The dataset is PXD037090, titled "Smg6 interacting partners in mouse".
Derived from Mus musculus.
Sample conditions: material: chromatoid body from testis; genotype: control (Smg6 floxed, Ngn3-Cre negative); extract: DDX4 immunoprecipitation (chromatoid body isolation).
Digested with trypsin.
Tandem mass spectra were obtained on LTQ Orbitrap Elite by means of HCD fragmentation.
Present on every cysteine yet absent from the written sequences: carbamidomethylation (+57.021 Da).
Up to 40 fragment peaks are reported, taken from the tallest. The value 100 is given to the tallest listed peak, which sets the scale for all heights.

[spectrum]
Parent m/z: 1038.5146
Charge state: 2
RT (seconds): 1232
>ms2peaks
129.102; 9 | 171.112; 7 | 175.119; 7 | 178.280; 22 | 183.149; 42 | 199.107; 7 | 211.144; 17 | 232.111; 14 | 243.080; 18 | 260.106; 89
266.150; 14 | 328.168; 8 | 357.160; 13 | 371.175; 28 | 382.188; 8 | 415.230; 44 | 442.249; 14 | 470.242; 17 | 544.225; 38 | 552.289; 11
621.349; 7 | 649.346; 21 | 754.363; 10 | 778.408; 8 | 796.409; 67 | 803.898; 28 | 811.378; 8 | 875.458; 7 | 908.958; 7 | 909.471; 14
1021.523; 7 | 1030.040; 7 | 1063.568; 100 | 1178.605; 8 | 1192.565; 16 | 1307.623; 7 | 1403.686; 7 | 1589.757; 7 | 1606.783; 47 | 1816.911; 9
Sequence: VCPLPTTEDPGLPFHPNGK
Conf.: 99%
PTMs: only the fixed ones
Molecular formula: C93H142N24O28S
Monoisotopic mass: 2075.0146 Da
Mass error: +0.0 ppm
Backbone bonds with an ion: 9 of 18
Species: Mus musculus
Order not fixed by the main ion series: V1-C2, P5-T7, P10-L12, P13-F14, P16-K19
Peak labels: 1063.568 = y10, 260.106 = b2, 796.409 = y7, 1606.783 = y15, 415.230 = y4, 183.149 = int PL-CO, 544.225 = int PTTED, 371.175 = int CPL, 803.898 = y15++, 649.346 = int PGLPFH, 211.144 = int PL, 470.242 = b4, 232.111 = a2, 442.249 = a4, 357.160 = b3, 552.289 = y5, 1816.911 = y17, 129.102 = y1-H2O, 1178.605 = y11, 382.188 = int PFH, 908.958 = y17++, 199.107 = int PT, 1589.757 = y15-NH3, 1307.623 = y12, 171.112 = int GL